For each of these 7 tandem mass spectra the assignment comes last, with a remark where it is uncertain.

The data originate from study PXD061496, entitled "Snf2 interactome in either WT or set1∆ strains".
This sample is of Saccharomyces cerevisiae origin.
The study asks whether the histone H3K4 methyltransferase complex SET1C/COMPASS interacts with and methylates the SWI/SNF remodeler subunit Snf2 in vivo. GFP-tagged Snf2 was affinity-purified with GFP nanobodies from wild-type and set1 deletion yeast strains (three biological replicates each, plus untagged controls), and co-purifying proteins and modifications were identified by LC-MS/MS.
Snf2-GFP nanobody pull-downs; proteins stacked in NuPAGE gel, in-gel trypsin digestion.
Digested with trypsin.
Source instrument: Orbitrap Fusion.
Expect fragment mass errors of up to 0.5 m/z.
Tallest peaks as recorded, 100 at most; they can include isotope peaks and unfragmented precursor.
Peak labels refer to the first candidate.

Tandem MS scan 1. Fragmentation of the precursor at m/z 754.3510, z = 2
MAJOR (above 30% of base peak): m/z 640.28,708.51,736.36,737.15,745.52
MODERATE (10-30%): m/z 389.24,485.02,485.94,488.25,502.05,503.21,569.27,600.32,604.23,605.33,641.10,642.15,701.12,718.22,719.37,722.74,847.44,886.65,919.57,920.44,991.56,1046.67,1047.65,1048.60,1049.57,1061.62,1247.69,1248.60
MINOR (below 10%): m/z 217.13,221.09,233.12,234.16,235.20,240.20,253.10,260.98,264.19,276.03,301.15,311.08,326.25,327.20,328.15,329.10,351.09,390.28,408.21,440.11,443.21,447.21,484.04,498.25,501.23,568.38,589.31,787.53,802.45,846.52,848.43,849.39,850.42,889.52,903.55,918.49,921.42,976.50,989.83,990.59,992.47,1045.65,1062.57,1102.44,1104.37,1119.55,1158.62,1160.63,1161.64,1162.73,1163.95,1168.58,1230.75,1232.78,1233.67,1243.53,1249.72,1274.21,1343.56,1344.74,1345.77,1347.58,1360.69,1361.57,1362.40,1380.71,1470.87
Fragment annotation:
276.03 y(2)
389.24 y(3)
488.25 y(4)
589.31 y(5)
889.52 y(8)
1061.62 y(9)
1247.69 y(11)
1360.69 y(12)
447.21 b(4)
919.57 b(8)
1119.55 b(10)
1232.78 b(11)
1361.57 b(12)
1230.75 y(11)-NH3
1102.44 b(10)-NH3
1344.74 b(12)-NH3
233.12 a(2)
745.52 precursor-H2O++
390.28 y(3) isotope
1062.57 y(9) isotope
1233.67 b(11) isotope
1345.77 b(12)-NH3 isotope
1362.40 b(12) isotope
Assignment: M(ox)LGED(cam)EGNTVLEK
Estimated probability: 35%
Other candidates: something unlisted (confidence 65%)

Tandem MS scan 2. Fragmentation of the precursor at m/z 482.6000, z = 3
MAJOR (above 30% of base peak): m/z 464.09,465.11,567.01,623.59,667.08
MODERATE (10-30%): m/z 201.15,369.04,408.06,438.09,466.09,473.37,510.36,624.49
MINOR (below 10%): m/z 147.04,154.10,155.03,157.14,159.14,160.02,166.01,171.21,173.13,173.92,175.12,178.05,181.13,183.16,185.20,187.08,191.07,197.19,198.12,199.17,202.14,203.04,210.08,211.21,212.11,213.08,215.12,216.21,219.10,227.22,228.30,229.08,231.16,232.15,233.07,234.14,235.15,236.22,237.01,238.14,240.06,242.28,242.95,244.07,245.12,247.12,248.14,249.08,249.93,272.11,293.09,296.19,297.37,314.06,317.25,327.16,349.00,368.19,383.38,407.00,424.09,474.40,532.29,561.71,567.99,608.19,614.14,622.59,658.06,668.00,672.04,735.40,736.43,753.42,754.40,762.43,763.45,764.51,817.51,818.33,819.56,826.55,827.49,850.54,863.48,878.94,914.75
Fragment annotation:
175.12 y(1)
532.29 y(4)
510.36 y(8)++
567.01 y(9)++
623.59 y(10)++
667.08 y(11)++
201.15 b(2)
314.06 b(3)
272.11 y(2)-NH3
296.19 b(3)-H2O
173.13 a(2)
Assignment: ISLLRPSFQ(deam)NNR
Estimated probability: 35%
Other candidates: ISLLRPSFQNN(deam)R (confidence 35%); ISLLRPSFQN(deam)NR (confidence 25%)
The peaks do not settle the modification site.

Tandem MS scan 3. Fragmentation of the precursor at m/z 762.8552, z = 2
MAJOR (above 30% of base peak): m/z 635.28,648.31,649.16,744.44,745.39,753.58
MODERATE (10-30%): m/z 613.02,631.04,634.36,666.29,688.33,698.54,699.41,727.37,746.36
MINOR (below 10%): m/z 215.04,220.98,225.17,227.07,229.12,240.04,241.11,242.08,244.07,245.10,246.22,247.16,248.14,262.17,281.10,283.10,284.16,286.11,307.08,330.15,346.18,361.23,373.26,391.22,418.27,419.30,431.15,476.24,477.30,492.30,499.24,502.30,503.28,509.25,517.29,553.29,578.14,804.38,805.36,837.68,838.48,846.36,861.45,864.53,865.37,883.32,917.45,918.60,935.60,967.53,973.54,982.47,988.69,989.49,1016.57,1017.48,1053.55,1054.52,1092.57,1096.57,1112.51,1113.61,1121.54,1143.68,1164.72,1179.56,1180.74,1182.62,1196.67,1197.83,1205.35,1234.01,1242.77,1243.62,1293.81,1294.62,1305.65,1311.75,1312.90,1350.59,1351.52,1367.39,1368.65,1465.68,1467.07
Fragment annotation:
346.18 y(3)
509.25 y(4)
837.68 y(8)
1053.55 y(10)
688.33 b(5)
846.36 b(7)
917.45 b(8)
1016.57 b(9)
1179.56 b(10)
492.30 y(4)-NH3
753.58 precursor-H2O++
918.60 b(8) isotope
1017.48 b(9) isotope
1054.52 y(10) isotope
1180.74 b(10) isotope
Assignment: RE(cam)ESESAAVYNGR
Estimated probability: 20%
Other candidates: REE(cam)SESAAVYNGR (confidence 10%); REESE(cam)SAAVYNGR (confidence 5%); something unlisted (confidence 65%)
The peaks do not settle the modification site.

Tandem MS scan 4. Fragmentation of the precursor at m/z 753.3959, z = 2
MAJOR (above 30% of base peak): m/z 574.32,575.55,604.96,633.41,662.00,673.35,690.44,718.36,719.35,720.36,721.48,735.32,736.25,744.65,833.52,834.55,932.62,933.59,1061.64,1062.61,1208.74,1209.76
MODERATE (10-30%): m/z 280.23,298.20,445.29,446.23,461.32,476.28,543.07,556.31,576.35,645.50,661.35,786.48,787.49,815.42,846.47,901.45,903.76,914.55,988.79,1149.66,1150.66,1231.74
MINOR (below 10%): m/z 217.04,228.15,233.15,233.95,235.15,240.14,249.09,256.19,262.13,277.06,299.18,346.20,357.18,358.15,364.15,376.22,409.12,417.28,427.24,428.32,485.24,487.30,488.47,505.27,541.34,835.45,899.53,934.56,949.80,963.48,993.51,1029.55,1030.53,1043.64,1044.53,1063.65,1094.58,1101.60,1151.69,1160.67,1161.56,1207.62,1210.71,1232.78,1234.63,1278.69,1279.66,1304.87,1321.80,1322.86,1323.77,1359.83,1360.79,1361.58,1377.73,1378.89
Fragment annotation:
346.20 y(3)
461.32 y(4)
633.41 y(5)
720.36 y(6)
833.52 y(7)
932.62 y(8)
1061.64 y(9)
1208.74 y(10)
604.96 y(10)++
1321.80 y(11)
661.35 y(11)++
298.20 b(3)
445.29 b(4)
574.32 b(5)
673.35 b(6)
786.48 b(7)
1160.67 b(10)
1231.74 b(11)
1359.83 b(12)
815.42 y(7)-H2O
914.55 y(8)-H2O
1043.64 y(9)-H2O
280.23 b(3)-H2O
427.24 b(4)-H2O
556.31 b(5)-H2O
417.28 a(4) or y(7)++
744.65 precursor-H2O++
787.49 b(7) isotope
834.55 y(7) isotope
933.59 y(8) isotope
1062.61 y(9) isotope
1161.56 b(10) isotope
1209.76 y(10) isotope
1232.78 b(11) isotope
1360.79 b(12) isotope
Assignment: SPIFEVLSD(cam)DAKK
Estimated probability: 55%
Other candidates: SPIFEVLSDD(cam)AKK (confidence 20%); something unlisted (confidence 25%)
The peaks do not settle the modification site.

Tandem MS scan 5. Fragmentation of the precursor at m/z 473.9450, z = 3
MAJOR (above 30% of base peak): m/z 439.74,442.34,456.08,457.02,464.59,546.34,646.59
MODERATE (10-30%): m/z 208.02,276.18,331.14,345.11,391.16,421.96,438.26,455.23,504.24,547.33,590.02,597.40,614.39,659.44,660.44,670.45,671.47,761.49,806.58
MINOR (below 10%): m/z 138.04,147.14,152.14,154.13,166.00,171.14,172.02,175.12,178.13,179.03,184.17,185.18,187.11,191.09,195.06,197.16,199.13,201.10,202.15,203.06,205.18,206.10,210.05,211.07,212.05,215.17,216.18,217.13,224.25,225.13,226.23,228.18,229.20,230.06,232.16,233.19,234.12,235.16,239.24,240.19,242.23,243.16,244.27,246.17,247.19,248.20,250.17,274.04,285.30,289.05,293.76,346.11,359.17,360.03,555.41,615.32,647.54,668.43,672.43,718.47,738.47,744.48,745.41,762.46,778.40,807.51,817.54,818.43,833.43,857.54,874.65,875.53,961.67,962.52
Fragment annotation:
147.14 y(1)
331.14 y(3)
546.34 y(5)
659.44 y(6)
806.58 y(7)
590.02 y(10)++
646.59 y(11)++
242.23 b(2)
614.39 b(5)
761.49 b(6)
216.18 y(2)-H2O
442.34 y(4)-NH3
597.40 b(5)-NH3
547.33 y(5) isotope
615.32 b(5) isotope
660.44 y(6) isotope
762.46 b(6) isotope
807.51 y(7) isotope
Assignment: KLSD(cam)IFLSKPSK
Estimated probability: 70%
Other candidates: something unlisted (confidence 30%)

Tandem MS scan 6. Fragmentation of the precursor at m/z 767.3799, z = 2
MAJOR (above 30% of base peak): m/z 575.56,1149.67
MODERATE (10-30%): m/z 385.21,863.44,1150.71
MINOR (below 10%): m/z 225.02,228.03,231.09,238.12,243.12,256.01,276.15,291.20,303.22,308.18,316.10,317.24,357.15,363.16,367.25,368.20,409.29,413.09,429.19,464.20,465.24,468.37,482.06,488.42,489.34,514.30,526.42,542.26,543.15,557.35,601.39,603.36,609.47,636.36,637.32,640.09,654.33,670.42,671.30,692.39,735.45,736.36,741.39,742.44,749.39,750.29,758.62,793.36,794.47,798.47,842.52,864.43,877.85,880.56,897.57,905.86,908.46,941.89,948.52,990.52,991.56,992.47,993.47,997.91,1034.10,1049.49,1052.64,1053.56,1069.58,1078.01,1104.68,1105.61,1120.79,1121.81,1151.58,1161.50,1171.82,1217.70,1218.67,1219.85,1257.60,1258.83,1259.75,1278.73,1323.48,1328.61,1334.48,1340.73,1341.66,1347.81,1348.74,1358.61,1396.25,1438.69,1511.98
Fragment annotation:
363.16 y(3)
526.42 y(4)
654.33 y(5)
741.39 y(6)
842.52 y(7)
1149.67 y(10)
575.56 y(10)++
385.21 b(3)
692.39 b(6)
793.36 b(7)
636.36 y(5)-H2O
368.20 b(3)-NH3
464.20 b(4)-H2O
863.44 b(8)-NH3
991.56 b(9)-NH3
758.62 precursor-H2O++
742.44 y(6) isotope
794.47 b(7) isotope
864.43 b(8)-NH3 isotope
992.47 b(9)-NH3 isotope
1150.71 y(10) isotope
Assignment: (fo)-NIEPPLTSQYSTR
Estimated probability: 75%
Other candidates: something unlisted (confidence 25%)

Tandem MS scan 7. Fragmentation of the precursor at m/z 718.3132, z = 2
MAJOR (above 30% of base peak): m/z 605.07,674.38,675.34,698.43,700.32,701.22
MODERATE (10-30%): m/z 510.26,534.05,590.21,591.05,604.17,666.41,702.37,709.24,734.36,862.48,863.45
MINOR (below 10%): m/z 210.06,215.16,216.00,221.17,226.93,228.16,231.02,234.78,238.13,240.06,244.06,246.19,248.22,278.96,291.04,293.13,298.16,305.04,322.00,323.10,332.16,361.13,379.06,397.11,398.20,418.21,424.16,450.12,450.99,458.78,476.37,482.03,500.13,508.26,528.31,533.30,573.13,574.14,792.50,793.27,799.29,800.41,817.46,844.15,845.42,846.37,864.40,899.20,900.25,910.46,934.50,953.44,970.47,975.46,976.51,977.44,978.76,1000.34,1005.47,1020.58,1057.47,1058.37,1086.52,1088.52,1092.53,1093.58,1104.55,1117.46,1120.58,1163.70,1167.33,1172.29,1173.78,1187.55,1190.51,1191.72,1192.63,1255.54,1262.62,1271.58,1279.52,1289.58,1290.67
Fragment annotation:
246.19 y(2)
361.13 y(3)
418.21 y(4)
734.36 y(7)
862.48 y(8)
975.46 y(9)
1191.72 y(11)
332.16 b(3)
574.14 b(5)
817.46 b(7)
1190.51 b(11)
845.42 y(8)-NH3
674.38 a(6)
709.24 precursor-H2O++
1192.63 y(11) isotope
Assignment: EDST(fo)IQDSNGDVK
Estimated probability: 40%
Other candidates: something unlisted (confidence 60%)